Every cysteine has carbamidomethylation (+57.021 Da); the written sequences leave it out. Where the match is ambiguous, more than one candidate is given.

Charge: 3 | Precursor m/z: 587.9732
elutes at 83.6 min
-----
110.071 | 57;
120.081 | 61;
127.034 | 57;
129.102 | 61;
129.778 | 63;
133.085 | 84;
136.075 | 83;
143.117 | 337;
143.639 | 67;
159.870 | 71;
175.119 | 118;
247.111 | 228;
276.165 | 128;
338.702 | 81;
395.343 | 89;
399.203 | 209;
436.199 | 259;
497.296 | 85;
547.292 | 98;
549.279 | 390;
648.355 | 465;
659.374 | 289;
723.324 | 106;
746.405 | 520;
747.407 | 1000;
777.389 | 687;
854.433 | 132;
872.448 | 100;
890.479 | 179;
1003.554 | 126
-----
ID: GLGTDESVLIEVLCTR
Assignment confidence: 99%
Modified residues: only the fixed ones
Calculated monoisotopic mass: 1760.8979 Da
Error: -0.0 ppm
Bond coverage: 8 of 15
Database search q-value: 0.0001
Protein: Annexin A13 (ANXA13, P27216)
Residues: 101-116
Protein's organism: Homo sapiens
Precursor neutral mass: 1760.898 Da
Peak labels: y6 = 777.389, y5 = 648.355, y4 = 549.279, a2 = 143.117, y3 = 436.199, y7 = 890.479, b9-H2O = 854.433, y2 = 276.165, y8 = 1003.554, y1 = 175.119, b9 = 872.448

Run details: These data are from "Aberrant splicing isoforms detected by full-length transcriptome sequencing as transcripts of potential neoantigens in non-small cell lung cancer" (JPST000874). The sample analysed here came from Homo sapiens. Experimental condition: material: cultured cells; health: non-small cell lung cancer; strain: VMRC-LCD; extract: tryptic peptides, SCX-StageTip fractionated. Enzyme: trypsin. The instrument in this experiment was Orbitrap Fusion Lumos.